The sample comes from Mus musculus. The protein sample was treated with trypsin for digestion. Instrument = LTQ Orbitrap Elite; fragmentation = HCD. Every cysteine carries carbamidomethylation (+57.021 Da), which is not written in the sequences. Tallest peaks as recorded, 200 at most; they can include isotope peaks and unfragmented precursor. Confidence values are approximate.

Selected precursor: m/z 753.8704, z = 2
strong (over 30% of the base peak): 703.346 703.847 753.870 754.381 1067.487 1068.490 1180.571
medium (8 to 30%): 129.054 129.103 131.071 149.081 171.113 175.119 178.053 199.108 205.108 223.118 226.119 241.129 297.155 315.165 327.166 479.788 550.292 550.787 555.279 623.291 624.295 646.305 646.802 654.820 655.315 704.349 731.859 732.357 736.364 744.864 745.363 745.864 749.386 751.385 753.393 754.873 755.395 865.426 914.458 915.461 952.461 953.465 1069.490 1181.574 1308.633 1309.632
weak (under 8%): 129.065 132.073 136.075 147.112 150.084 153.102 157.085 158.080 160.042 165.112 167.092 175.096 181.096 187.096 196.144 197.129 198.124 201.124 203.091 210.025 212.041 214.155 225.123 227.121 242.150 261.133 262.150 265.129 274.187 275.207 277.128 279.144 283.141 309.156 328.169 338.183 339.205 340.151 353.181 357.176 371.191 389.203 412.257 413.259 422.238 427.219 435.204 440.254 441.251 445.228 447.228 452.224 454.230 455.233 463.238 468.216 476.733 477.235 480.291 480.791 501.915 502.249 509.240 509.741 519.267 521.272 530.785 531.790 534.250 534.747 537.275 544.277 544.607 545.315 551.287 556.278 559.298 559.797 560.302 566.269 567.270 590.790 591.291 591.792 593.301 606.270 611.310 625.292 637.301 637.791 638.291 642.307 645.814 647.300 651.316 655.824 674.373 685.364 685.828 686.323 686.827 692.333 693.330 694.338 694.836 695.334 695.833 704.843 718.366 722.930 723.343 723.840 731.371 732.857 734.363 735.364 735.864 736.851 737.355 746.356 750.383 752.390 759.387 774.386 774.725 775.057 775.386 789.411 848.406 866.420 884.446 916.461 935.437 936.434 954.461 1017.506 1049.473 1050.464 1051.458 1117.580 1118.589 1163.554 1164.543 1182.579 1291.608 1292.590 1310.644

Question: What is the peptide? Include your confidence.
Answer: TPQIDSNKGNNYR
Confidence: very high, 99%

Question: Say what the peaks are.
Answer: 753.870 precursor(2+), 1067.487 y9, 703.847 y12(2+) 13C, 703.346 y12(2+), 1180.571 y10, 1068.490 y9 13C, 952.461 y8, 623.291 y5, 226.119 int PQ, 646.305 y11-NH3(2+), 1181.574 y10 13C, 171.113 a2, 745.363 precursor-NH3(2+), 953.465 y8 13C, 704.349 y12(2+) 13C2, 327.166 b3, 751.385 y6, 646.802 y11-NH3(2+) 13C, 1308.633 y11, 175.119 y1, 744.864 precursor-H2O(2+), 624.295 y5 13C, 199.108 b2, 1309.632 y11 13C, 1069.490 y9 13C2, 654.820 y11(2+), 745.864 precursor-NH3(2+) 13C, 865.426 y7, 555.279 b5, 694.836 y12-NH3(2+), 645.814 y11-H2O(2+), 590.790 y10(2+), 1182.579 y10 13C2, 309.156 b3-H2O, 454.230 int PQID, 440.254 b4, 1291.608 y11-NH3, 214.155 int QI-CO, 412.257 a4, 1050.464 y9-NH3, 591.291 y10(2+) 13C, 338.183 y2, 695.334 y12-NH3(2+) 13C, 1163.554 y10-NH3, 647.300 y11-NH3(2+) 13C2, 752.390 y6 13C, 566.269 y4, 1310.644 y11 13C2, 339.205 int PQI, 954.461 y8 13C2, 1051.458 y9-NH3 13C, 452.224 y3, 935.437 y8-NH3, 198.124 int PQ-CO, 1049.473 y9-H2O, 534.250 y9(2+), 476.733 y8(2+), 556.278 b5 13C, 227.121 int PQ 13C, 181.096 b2-H2O, 477.235 y8(2+) 13C, 695.833 y12-NH3(2+) 13C2, 328.169 b3 13C, 591.792 y10(2+) 13C2, 884.446 b8, 455.233 int PQID 13C, 534.747 y9(2+) 13C, 422.238 b4-H2O, 242.150 int QI, 848.406 y7-NH3, 734.363 y6-NH3, 936.434 y8-NH3 13C, 468.216 y8-NH3(2+), 413.259 a4 13C, 567.270 y4 13C, 735.364 y6-NH3 13C, 136.075 immonium Y, 606.270 y5-NH3, 642.307 b6, 357.176 int QID, 435.204 y3-NH3

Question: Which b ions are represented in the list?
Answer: b2, b3, b4, b5, b6 and b8.

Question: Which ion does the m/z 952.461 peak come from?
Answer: m/z 952.461 is labelled y8, which refers to the last 8 residues (SNKGNNYR), charge 1+.

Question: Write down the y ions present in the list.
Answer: y1, y2, y3, y4, y5, y6, y7, y8, y9, y10, y11 and y12.

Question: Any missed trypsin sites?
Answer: Yes, 1: after K8.